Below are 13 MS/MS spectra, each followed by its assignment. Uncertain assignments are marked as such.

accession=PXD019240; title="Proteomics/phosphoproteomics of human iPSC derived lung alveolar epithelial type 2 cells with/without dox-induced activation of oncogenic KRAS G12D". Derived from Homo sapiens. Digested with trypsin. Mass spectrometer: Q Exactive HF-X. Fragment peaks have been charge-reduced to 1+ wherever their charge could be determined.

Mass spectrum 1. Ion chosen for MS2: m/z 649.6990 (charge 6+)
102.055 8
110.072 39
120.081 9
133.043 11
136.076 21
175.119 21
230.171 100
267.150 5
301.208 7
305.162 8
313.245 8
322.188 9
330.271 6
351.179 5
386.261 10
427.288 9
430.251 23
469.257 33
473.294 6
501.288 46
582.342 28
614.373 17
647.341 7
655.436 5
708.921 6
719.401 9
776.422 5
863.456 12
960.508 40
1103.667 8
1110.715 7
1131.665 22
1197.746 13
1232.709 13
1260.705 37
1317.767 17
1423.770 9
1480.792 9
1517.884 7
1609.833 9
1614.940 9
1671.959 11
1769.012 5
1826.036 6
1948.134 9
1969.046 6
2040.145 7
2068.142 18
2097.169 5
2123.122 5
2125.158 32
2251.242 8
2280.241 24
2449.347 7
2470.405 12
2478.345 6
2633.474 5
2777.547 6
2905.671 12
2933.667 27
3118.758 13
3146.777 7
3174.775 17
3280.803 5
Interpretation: (tmt)-AEALC(cam)K(tmt)EYGETK(tmt)GPGPTVK(tmt)PSGHLFFR (secure, 99%)
Theoretical neutral mass: 3892.1481 Da | Precursor mass error: +0.6 ppm | Explained intensity: 84% | Backbone bonds with an ion: 24 of 26 | Precursor neutral mass: 3892.150 Da
Labelled peaks:
102.055,immonium E
110.072,immonium H
120.081,immonium F
133.043,immonium C(cam)
136.076,immonium Y
175.119,y1
230.171,tag ion
301.208,b1
305.162,y2-NH3
322.188,y2
430.251,b2
469.257,y3
473.294,a3
501.288,b3
582.342,y4
614.373,b4
647.341,internal-C(cam)K(tmt)E
655.436,internal-PTVK(tmt)
708.921,y10²⁺
719.401,y5
776.422,y6
863.456,y7
960.508,y8
1103.667,a6
1131.665,b6
1232.709,a7
1260.705,b7
1317.767,y9
1423.770,b8
1480.792,b9
1517.884,y11
1609.833,b10
1614.940,y12
1671.959,y13
1769.012,y14
1826.036,y15
2040.145,a12
2068.142,b12
2097.169,a13
2125.158,b13
2470.405,y19
2633.474,y20
2905.671,a19
2933.667,b19
3146.777,a22
3174.775,b22

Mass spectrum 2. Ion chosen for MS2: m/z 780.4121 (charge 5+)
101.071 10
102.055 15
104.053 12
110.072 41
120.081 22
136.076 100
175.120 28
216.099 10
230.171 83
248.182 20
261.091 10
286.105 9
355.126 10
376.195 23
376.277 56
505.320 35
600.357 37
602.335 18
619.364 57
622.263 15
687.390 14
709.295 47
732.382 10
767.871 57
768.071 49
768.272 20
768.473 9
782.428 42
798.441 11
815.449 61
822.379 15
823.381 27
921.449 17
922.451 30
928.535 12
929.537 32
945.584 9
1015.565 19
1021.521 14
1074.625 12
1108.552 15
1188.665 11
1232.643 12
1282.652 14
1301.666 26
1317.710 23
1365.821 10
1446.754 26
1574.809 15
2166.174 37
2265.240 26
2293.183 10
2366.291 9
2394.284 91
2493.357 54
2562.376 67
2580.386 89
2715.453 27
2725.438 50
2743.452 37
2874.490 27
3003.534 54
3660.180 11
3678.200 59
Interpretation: (tmt)-TQK(tmt)EENEEQSFK(tmt)VEVSYMEIYNEK(tmt) (secure, 99%)
Theoretical neutral mass: 3897.0165 Da | Precursor mass error: +1.9 ppm | Explained intensity: 60% | Backbone bonds with an ion: 18 of 23 | Precursor neutral mass: 3897.024 Da
Labelled peaks:
101.071,immonium Q
102.055,immonium E
104.053,immonium M
120.081,immonium F
136.076,immonium Y
216.099,internal-QS
230.171,tag ion
261.091,internal-ME
376.277,y1
505.320,y2
602.335,y3-NH3
619.364,y3
782.428,y4
945.584,b4
1074.625,b5
1188.665,b6
1282.652,y17-NH3²⁺
1317.710,b7
1446.754,b8
1574.809,b9
2166.174,b12
2265.240,b13
2366.291,a14
2394.284,b14
2493.357,b15
2562.376,b16-H2O
2580.386,b16
2715.453,a17
2725.438,b17-H2O
2743.452,b17
2874.490,b18
3003.534,b19

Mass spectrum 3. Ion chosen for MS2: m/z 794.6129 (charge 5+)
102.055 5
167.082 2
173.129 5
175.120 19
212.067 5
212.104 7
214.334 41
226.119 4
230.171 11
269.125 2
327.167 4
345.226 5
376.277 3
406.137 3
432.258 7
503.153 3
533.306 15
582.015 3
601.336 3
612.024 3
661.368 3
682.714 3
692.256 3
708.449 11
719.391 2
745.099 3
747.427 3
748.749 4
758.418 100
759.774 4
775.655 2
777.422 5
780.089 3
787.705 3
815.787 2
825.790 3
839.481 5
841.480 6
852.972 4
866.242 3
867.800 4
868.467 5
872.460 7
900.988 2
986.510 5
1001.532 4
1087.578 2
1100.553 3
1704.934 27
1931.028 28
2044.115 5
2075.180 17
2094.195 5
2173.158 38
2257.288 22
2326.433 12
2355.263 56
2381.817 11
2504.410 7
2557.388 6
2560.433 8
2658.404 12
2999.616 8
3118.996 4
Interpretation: (tmt)-RPRS(ph)PGSNSK(tmt)VPEIEVTVEGPNNNNPQTSAVR (favoured, 75%); (tmt)-RPRSPGSNS(ph)K(tmt)VPEIEVTVEGPNNNNPQTSAVR (outside chance, 15%); (tmt)-RPRSPGS(ph)NSK(tmt)VPEIEVTVEGPNNNNPQTSAVR (outside chance, 10%)
Localization is not certain.
Precursor neutral mass: 3968.028 Da
Labelled peaks for the first candidate:
102.055,immonium E
175.120,y1
212.104,internal-PN
226.119,internal-PQ
230.171,tag ion
269.125,internal-GPN
327.167,internal-PQT
345.226,y3
432.258,y4
533.306,y5
601.336,b12³⁺
661.368,y6
708.449,b4-H3PO4
758.418,y7
852.972,b11²⁺
867.800,b19³⁺
872.460,y8
986.510,y9
1100.553,y10
1704.934,b11
1931.028,b13
2044.115,b14
2075.180,b15-H3PO4
2173.158,b15
2355.263,b17-H2O
2560.433,b20-H3PO4
2658.404,b20
2999.616,b24-H3PO4

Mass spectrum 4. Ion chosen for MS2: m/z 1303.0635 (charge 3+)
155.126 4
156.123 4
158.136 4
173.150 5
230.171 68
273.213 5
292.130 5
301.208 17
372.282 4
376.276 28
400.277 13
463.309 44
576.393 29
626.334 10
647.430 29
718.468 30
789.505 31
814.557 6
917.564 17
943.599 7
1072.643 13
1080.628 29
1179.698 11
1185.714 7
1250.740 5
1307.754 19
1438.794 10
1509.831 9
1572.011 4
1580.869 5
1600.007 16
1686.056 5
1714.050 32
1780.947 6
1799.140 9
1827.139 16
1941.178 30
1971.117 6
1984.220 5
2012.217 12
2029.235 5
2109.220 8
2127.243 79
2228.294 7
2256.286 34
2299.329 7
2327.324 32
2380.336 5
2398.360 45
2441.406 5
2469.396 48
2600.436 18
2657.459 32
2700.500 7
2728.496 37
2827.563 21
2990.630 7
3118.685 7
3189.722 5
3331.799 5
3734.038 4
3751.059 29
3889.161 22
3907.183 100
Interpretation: (tmt)-AVGK(tmt)EELGK(tmt)NINADEAAAMGAVYQAAALSK(tmt) (secure, 99%)
Theoretical neutral mass: 3906.1696 Da | Precursor mass error: -0.2 ppm | Explained intensity: 91% | Backbone bonds with an ion: 26 of 29 | Precursor neutral mass: 3906.169 Da
Labelled peaks:
230.171,tag ion
273.213,a1
292.130,internal-YQ
301.208,b1
372.282,a2
376.276,y1
400.277,b2
463.309,y2
576.393,y3
647.430,y4
718.468,y5
789.505,y6
814.557,b4
917.564,y7
943.599,b5
1072.643,b6
1080.628,y8
1179.698,y9
1250.740,y10
1307.754,y11
1438.794,y12
1509.831,y13
1572.011,a9
1580.869,y14
1600.007,b9
1686.056,a10
1714.050,b10
1780.947,y16
1799.140,a11
1827.139,b11
1941.178,b12
1984.220,a13
2012.217,b13
2109.220,b14-H2O
2127.243,b14
2228.294,a15
2256.286,b15
2299.329,a16
2327.324,b16
2380.336,b17-H2O
2398.360,b17
2441.406,a18
2469.396,b18
2600.436,b19
2657.459,b20
2700.500,a21
2728.496,b21
2827.563,b22
2990.630,b23
3118.685,b24
3189.722,b25
3331.799,b27
3907.183,prec

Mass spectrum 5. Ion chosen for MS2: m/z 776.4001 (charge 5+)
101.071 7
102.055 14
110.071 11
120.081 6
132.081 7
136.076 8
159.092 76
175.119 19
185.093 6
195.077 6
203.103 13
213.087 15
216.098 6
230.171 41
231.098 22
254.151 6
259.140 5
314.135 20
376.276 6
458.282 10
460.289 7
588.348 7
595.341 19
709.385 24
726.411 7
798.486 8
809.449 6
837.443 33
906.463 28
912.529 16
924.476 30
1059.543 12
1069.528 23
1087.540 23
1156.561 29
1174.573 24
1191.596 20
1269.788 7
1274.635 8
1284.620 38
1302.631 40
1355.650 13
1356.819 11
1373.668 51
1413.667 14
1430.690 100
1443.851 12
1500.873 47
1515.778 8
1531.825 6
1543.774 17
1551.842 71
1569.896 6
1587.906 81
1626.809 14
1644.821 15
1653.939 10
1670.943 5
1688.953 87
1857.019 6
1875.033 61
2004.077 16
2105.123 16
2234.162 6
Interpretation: (tmt)-VEHNQSYSQAGITETEWTSGSSK(tmt)GGPLQALTR (secure, 99%)
Theoretical neutral mass: 3876.9648 Da | Precursor mass error: -0.2 ppm | Explained intensity: 88% | Backbone bonds with an ion: 26 of 31 | Precursor neutral mass: 3876.964 Da
Labelled peaks:
101.071,immonium Q
102.055,immonium E
110.071,immonium H
136.076,immonium Y
159.092,immonium W
175.119,y1
203.103,internal-TE-CO
213.087,internal-TE-H2O
216.098,internal-QS
230.171,tag ion
231.098,internal-TE
259.140,y2-NH3
458.282,b2
460.289,y4
588.348,y5
595.341,b3
709.385,b4
798.486,y7
809.449,a5
837.443,b5
906.463,b6-H2O
912.529,y9
924.476,b6
1059.543,a7
1069.528,b7-H2O
1087.540,b7
1156.561,b8-H2O
1174.573,b8
1269.788,y10
1274.635,a9
1284.620,b9-H2O
1302.631,b9
1355.650,b10-H2O
1356.819,y11
1373.668,b10
1413.667,b11-NH3
1430.690,b11
1443.851,y12
1500.873,y13
1515.778,a12
1543.774,b12
1569.896,y14-H2O
1587.906,y14
1626.809,b13-H2O
1644.821,b13
1670.943,y15-H2O
1688.953,y15
1857.019,y16-H2O
1875.033,y16
2004.077,y17
2105.123,y18
2234.162,y19

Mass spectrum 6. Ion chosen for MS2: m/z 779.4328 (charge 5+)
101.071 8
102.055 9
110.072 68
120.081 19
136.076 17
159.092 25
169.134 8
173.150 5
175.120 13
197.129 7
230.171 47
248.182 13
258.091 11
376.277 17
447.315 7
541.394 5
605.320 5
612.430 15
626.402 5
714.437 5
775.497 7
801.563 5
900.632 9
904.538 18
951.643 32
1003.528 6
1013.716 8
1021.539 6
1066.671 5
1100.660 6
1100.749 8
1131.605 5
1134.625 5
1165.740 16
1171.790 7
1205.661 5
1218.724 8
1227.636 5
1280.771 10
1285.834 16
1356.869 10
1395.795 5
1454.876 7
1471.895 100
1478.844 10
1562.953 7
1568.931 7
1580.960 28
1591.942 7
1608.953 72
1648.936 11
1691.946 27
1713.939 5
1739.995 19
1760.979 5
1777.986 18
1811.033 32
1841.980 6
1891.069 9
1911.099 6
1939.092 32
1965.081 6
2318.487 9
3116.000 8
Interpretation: (tmt)-LK(tmt)TVLSANADHMAQIEGLM(ox)DDVDFK(tmt)AK(tmt) (secure, 99%)
Theoretical neutral mass: 3892.1250 Da | Precursor mass error: +0.7 ppm | Explained intensity: 69% | Backbone bonds with an ion: 20 of 26 | Precursor neutral mass: 3892.128 Da
Labelled peaks:
101.071,immonium Q
102.055,immonium E
110.072,immonium H
120.081,immonium F
230.171,tag ion
376.277,y1
447.315,y2
801.563,b3
900.632,b4
951.643,y4
1013.716,b5
1066.671,y5
1100.749,b6
1165.740,y6
1171.790,b7
1280.771,y7
1285.834,b8
1356.869,b9
1395.795,y8
1454.876,b10-NH3
1471.895,b10
1580.960,a11
1608.953,b11
1648.936,y11-CH4SO
1739.995,b12
1777.986,y12-CH4SO
1811.033,b13
1841.980,y12
1891.069,y13-CH4SO
1911.099,a14
1939.092,b14

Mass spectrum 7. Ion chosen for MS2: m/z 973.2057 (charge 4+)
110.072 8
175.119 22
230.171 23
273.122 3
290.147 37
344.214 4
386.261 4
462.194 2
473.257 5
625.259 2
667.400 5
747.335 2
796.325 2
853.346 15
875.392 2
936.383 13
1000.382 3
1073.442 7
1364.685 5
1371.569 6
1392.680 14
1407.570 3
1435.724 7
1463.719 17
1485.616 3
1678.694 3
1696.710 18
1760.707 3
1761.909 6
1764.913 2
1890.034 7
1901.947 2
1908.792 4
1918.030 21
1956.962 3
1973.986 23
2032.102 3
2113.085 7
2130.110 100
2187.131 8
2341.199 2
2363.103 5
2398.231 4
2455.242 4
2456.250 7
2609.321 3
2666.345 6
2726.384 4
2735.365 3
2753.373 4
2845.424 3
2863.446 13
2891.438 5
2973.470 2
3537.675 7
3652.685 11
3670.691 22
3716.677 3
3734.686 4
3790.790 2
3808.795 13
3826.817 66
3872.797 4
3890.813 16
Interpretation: (tmt)-NEC(cam)NQC(cam)K(tmt)APK(tmt)PDGPGGGPGGSHM(ox)GGNYGDDR (secure, 99%)
Theoretical neutral mass: 3888.7935 Da | Precursor mass error: +0.1 ppm | Explained intensity: 65% | Backbone bonds with an ion: 22 of 30 | Precursor neutral mass: 3888.794 Da
Labelled peaks:
110.072,immonium H
175.119,y1
230.171,tag ion
273.122,y2-NH3
290.147,y2
344.214,b1
462.194,y4
473.257,b2
625.259,y5
667.400,internal-PK(tmt)PD
747.335,b4
796.325,y7
853.346,y8
875.392,b5
936.383,y9-CH4SO
1000.382,y9
1073.442,y10-CH4SO
1364.685,a7
1371.569,y14-CH4SO
1392.680,b7
1435.724,a8
1463.719,b8
1485.616,y16-CH4SO
1696.710,y19-CH4SO
1760.707,y19
1890.034,a10
1908.792,y21-CH4SO
1918.030,b10
2113.085,b12-NH3
2130.110,b12
2187.131,b13
2341.199,b15
2363.103,y23-CH4SO
2398.231,b16
2455.242,b17
2456.250,b17 isotope
2609.321,b19
2666.345,b20
2735.365,b21-H2O
2753.373,b21
2973.470,b23-CH4SO

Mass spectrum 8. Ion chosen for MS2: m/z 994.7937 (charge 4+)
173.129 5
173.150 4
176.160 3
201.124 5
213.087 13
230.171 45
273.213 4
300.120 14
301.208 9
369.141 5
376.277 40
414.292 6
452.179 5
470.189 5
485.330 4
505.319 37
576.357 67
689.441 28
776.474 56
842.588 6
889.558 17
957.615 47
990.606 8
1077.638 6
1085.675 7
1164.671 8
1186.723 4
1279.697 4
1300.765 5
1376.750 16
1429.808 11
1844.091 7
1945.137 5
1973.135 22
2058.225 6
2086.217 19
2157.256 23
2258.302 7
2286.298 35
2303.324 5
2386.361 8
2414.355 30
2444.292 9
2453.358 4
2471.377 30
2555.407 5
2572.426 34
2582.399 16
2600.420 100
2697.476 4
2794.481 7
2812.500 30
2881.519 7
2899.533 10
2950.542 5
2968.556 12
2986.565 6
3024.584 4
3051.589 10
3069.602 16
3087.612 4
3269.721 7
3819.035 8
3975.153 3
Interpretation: (tmt)-ALAK(tmt)DQTNEGK(tmt)ELAEQGEPDSSTLSLAEK(tmt) (secure, 99%)
Theoretical neutral mass: 3975.1460 Da | Precursor mass error: -0.1 ppm | Explained intensity: 93% | Backbone bonds with an ion: 27 of 28 | Precursor neutral mass: 3975.146 Da
Labelled peaks:
173.129,internal-LS-CO
201.124,internal-LS
213.087,internal-PD
230.171,tag ion
273.213,a1
300.120,internal-PDS
301.208,b1
376.277,y1
414.292,b2
485.330,b3
505.319,y2
576.357,y3
689.441,y4
776.474,y5
842.588,b4
889.558,y6
957.615,b5
990.606,y7
1077.638,y8
1085.675,b6
1164.671,y9
1186.723,b7
1279.697,y10
1300.765,b8
1376.750,y11
1429.808,b9
1844.091,b11
1945.137,a12
1973.135,b12
2058.225,a13
2086.217,b13
2157.256,b14
2258.302,a15
2286.298,b15
2386.361,a16
2414.355,b16
2453.358,b17-H2O
2471.377,b17
2572.426,a18
2582.399,b18-H2O
2600.420,b18
2697.476,b19
2794.481,b20-H2O
2812.500,b20
2881.519,b21-H2O
2899.533,b21
2968.556,b22-H2O
2986.565,b22
3069.602,b23-H2O
3087.612,b23
3269.721,b25-H2O

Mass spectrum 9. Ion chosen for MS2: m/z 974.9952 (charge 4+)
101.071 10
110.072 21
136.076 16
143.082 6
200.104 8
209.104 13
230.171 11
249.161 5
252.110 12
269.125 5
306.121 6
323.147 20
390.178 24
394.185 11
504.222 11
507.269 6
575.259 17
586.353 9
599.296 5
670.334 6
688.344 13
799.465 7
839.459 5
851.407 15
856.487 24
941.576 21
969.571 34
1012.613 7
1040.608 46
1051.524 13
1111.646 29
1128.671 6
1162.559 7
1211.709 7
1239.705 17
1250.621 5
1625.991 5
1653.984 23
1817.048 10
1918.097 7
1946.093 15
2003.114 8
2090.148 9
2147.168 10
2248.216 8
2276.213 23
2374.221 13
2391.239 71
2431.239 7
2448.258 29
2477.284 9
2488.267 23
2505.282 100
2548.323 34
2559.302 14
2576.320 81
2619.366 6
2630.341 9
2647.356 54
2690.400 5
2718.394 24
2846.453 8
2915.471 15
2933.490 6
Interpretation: (tmt)-RAEVNGLAAQGK(tmt)YEGSGEDGGAAAQSLYIANHAY (secure, 99%)
Theoretical neutral mass: 3895.9495 Da | Precursor mass error: +0.6 ppm | Explained intensity: 97% | Backbone bonds with an ion: 27 of 33 | Precursor neutral mass: 3895.952 Da
Labelled peaks:
101.071,immonium Q
110.072,immonium H
136.076,immonium Y
143.082,internal-AA
200.104,internal-AQ
209.104,internal-HA
230.171,tag ion
252.110,internal-NH
323.147,internal-ANH
390.178,y3
394.185,internal-ANHA
504.222,y4
575.259,y5
586.353,b3
688.344,y6
799.465,b5
839.459,b6-NH3
851.407,y7
856.487,b6
941.576,a7
969.571,b7
1012.613,a8
1040.608,b8
1051.524,y9
1111.646,b9
1162.559,y10-NH3
1211.709,a10
1239.705,b10
1250.621,y11
1625.991,a12
1653.984,b12
1817.048,b13
1918.097,a14
1946.093,b14
2003.114,b15
2090.148,b16
2147.168,b17
2248.216,a18
2276.213,b18
2374.221,b19-NH3
2391.239,b19
2431.239,b20-NH3
2448.258,b20
2477.284,a21
2488.267,b21-NH3
2505.282,b21
2548.323,a22
2559.302,b22-NH3
2576.320,b22
2619.366,a23
2630.341,b23-NH3
2647.356,b23
2690.400,a24
2718.394,b24
2846.453,b25
2915.471,b26-H2O
2933.490,b26

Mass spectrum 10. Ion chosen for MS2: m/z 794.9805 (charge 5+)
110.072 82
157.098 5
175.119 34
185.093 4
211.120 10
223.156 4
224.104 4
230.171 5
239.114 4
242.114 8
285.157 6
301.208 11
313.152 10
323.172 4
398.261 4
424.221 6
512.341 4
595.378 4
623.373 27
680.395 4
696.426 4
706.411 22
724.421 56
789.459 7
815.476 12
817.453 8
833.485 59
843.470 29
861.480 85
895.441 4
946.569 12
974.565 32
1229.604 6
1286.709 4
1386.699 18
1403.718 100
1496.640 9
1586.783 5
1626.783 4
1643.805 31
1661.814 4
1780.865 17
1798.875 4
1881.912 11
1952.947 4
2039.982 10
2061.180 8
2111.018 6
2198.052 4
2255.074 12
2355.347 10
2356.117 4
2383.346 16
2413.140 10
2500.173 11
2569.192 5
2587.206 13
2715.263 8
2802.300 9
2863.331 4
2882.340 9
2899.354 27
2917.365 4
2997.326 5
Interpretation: (tmt)-APPQTHLPSGASSGTGSASATHGGGS(ph)PPGTRGPGASVHDR (probable, 95%)
Theoretical neutral mass: 3969.8670 Da | Precursor mass error: -0.2 ppm | Explained intensity: 86% | Backbone bonds with an ion: 10 of 39 | Precursor neutral mass: 3969.866 Da
Labelled peaks:
110.072,immonium H
157.098,internal-PS-CO
175.119,y1
185.093,internal-PS
211.120,internal-TH-CO
224.104,internal-PSG-H2O
230.171,tag ion
239.114,internal-TH
242.114,internal-PSG
301.208,b1
313.152,internal-PSGA
323.172,internal-PPQ
398.261,b2
424.221,internal-PPQT
595.378,a4
623.373,b4
696.426,a5
706.411,b5-H2O
724.421,b5
833.485,a6
843.470,b6-H2O
861.480,b6
895.441,y9
946.569,a7
974.565,b7
1286.709,b11
1386.699,y14-NH3
1403.718,y14
1586.783,y17-H3PO4
1643.805,y18-H3PO4
1780.865,y19-H3PO4
1881.912,y20-H3PO4
1952.947,y21-H3PO4
2039.982,y22-H3PO4
2111.018,y23-H3PO4
2198.052,y24-H3PO4
2255.074,y25-H3PO4
2356.117,y26-H3PO4
2413.140,y27-H3PO4
2500.173,y28-H3PO4
2587.206,y29-H3PO4
2715.263,y31-H3PO4
2899.354,y33-H3PO4
2997.326,y33

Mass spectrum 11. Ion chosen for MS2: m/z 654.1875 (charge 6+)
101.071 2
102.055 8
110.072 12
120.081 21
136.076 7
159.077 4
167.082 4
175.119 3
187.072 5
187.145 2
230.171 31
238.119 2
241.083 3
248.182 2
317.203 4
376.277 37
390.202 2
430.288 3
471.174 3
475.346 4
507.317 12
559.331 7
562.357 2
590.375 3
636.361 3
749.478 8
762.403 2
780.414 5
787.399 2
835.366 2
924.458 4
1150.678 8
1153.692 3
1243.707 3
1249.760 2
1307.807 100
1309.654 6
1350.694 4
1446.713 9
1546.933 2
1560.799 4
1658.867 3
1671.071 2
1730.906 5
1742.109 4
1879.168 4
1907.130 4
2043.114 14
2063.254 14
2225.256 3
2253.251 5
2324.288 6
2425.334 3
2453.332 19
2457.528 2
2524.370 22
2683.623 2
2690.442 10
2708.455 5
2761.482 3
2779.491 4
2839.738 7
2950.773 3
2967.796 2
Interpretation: (tmt)-C(cam)VAC(cam)DASK(tmt)PTHK(tmt)PIAEAPSAFTLGSEMK(tmt) (secure, 99%)
Theoretical neutral mass: 3919.0817 Da | Precursor mass error: -0.1 ppm | Explained intensity: 47% | Backbone bonds with an ion: 14 of 27 | Precursor neutral mass: 3919.081 Da
Labelled peaks:
102.055,immonium E
110.072,immonium H
120.081,immonium F
230.171,tag ion
376.277,y1
390.202,b1
507.317,y2
636.361,y3
762.403,y5-H2O
780.414,y5
835.366,b5
1350.694,b8
2043.114,b12
2225.256,a14
2253.251,b14
2324.288,b15
2425.334,a16
2453.332,b16
2524.370,b17
2690.442,b19-H2O
2708.455,b19
2761.482,b20-H2O
2779.491,b20

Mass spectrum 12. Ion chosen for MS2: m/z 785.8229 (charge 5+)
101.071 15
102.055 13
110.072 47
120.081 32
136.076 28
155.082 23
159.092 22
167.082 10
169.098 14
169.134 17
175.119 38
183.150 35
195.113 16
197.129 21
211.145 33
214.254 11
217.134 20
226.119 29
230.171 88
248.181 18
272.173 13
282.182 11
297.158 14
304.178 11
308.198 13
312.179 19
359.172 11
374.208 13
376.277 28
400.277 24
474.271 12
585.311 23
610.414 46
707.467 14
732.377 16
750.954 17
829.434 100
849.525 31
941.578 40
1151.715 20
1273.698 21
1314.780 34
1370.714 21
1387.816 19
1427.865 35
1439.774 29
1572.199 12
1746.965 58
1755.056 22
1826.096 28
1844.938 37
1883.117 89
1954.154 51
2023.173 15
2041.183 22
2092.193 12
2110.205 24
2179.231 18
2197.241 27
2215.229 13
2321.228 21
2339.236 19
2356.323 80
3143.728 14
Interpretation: (tmt)-AVPIPPHPIYIPPSMMEHTLPPPPSGLPFNAQPR (probable, 90%)
Theoretical neutral mass: 3924.0786 Da | Precursor mass error: -0.1 ppm | Explained intensity: 39% | Backbone bonds with an ion: 12 of 33 | Precursor neutral mass: 3924.078 Da
Labelled peaks:
101.071,immonium Q
102.055,immonium E
110.072,immonium H
120.081,immonium F
136.076,immonium Y
175.119,y1
230.171,tag ion
272.173,y2
297.158,internal-AQP
308.198,internal-PIP
359.172,internal-PFN
374.208,internal-PIY
400.277,b2
585.311,y5
610.414,b4
707.467,b5
732.377,y6
829.434,y7
941.578,b7
1151.715,b9
1314.780,b10
1427.865,b11

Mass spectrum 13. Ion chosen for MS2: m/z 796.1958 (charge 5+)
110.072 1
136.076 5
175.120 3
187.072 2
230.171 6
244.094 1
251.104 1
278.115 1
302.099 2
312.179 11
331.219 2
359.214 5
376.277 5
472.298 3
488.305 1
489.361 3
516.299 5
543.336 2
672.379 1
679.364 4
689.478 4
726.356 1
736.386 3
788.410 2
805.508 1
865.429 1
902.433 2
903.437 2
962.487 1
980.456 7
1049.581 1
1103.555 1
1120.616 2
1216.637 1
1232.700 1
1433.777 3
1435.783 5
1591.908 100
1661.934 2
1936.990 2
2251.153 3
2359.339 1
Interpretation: (tmt)-TGGAYGEDLGADYNLSQVC(cam)DGK(tmt)VSVHVIEGDHR (probable, 90%)
Theoretical neutral mass: 3975.9427 Da | Precursor mass error: -0.0 ppm | Explained intensity: 29% | Backbone bonds with an ion: 13 of 32 | Precursor neutral mass: 3975.943 Da
Labelled peaks:
110.072,immonium H
136.076,immonium Y
175.120,y1
230.171,tag ion
244.094,internal-GAD
302.099,internal-GED
312.179,y2
331.219,b1
488.305,a4
516.299,b4
679.364,b5
726.356,y6
736.386,b6
865.429,b7
962.487,y8
980.456,b8
1661.934,y13
1936.990,y15
2251.153,y18